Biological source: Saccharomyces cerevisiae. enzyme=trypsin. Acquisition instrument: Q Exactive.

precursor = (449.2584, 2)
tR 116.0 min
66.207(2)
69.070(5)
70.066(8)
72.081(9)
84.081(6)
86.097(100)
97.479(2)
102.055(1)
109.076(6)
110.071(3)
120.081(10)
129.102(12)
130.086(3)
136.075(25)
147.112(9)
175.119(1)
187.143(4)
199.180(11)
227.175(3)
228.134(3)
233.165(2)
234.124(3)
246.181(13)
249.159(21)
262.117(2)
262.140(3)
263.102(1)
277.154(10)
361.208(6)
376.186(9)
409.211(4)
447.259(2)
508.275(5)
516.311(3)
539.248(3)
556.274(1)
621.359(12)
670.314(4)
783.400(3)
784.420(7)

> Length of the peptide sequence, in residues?
7 amino acid residues.

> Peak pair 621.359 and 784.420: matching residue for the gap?
The gap equals 163.061 and corresponds to tyrosine (Y), which has a residue mass of 163.063.

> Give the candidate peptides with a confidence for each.
IYLFDVK (99%)

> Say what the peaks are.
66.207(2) [unknown]
69.070(5) [unknown]
70.066(8) [unknown]
72.081(9) [imm. V]
84.081(6) [imm. K-NH3]
86.097(100) [imm. L/I]
97.479(2) [unknown]
102.055(1) [unknown]
109.076(6) [unknown]
110.071(3) [unknown]
120.081(10) [imm. F]
129.102(12) [y1-H2O]
130.086(3) [y1-NH3]
136.075(25) [imm. Y]
147.112(9) [y1]
175.119(1) [unknown]
187.143(4) [unknown]
199.180(11) [unknown]
227.175(3) [unknown]
228.134(3) [unknown]
233.165(2) [unknown]
234.124(3) [unknown]
246.181(13) [y2]
249.159(21) [a2]
262.117(2) [unknown]
262.140(3) [unknown]
263.102(1) [internal-FD]
277.154(10) [b2]
361.208(6) [y3]
376.186(9) [internal-LFD]
409.211(4) [unknown]
447.259(2) [unknown]
508.275(5) [y4]
516.311(3) [unknown]
539.248(3) [internal-YLFD]
556.274(1) [unknown]
621.359(12) [y5]
670.314(4) [unknown]
783.400(3) [unknown]
784.420(7) [y6]